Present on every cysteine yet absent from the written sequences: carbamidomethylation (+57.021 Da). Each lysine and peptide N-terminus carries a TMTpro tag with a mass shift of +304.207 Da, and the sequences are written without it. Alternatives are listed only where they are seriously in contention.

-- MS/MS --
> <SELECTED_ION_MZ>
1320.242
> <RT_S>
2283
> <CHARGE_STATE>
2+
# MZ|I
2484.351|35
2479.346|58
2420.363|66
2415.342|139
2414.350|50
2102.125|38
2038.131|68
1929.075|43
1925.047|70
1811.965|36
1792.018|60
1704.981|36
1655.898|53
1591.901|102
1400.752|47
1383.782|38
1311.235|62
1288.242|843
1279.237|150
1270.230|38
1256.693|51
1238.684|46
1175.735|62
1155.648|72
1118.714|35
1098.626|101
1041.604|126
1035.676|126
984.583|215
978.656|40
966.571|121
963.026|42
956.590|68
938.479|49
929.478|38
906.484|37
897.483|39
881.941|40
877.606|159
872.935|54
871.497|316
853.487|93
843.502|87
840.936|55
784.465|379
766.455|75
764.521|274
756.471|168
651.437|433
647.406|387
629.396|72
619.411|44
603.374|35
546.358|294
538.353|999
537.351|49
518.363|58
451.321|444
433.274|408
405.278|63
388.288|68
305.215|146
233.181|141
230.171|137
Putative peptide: QLTHSLGGGTGSGM[Oxidation]GTLLISK
P(correct): 50%
Lower-ranked matches: QLTHSLGGGTGSGM[Oxidation]GTLLLSK (50%)
I/L variants: identical fragment masses.
Ions assigned, taking the likeliest candidate: 305.215 [tag ion], 405.278 [a1], 433.274 [b1], 451.321 [y1], 518.363 [a2], 538.353 [y2], 546.358 [b2], 619.411 [a3], 629.396 [b3-H2O], 647.406 [b3], 651.437 [y3], 756.471 [a4], 764.521 [y4], 766.455 [b4-H2O], 784.465 [b4], 843.502 [a5], 853.487 [b5-H2O], 871.497 [b5], 872.935 [b16-H2O++], 877.606 [y5], 881.941 [b16++], 929.478 [b17-H2O++], 938.479 [b17++], 956.590 [a6], 966.571 [b6-H2O], 978.656 [y6], 984.583 [b6], 1035.676 [y7], 1041.604 [b7], 1098.626 [b8], 1118.714 [y8-CH4SO], 1155.648 [b9], 1175.735 [y9-CH4SO], 1238.684 [b10-H2O], 1256.693 [b10], 1288.242 [p-CH4SO++], 1311.235 [p-H2O++], 1383.782 [y11], 1400.752 [b12], 1591.901 [y15-CH4SO], 1655.898 [y15], 1704.981 [y16-CH4SO], 1792.018 [y17-CH4SO], 1811.965 [b17-CH4SO], 1925.047 [b18-CH4SO], 1929.075 [y18-CH4SO], 2038.131 [b19-CH4SO], 2102.125 [b19]

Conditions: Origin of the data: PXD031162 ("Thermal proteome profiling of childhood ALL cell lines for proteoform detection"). The sample was sourced from Homo sapiens. The sample: material: cells; health: childhood B cell precursor acute lymphoblastic leukemia; extract: soluble protein after heat treatment; fraction: 56. Protease for the digest: trypsin. Fragmentation was carried out by HCD, with Q Exactive HF as the instrument.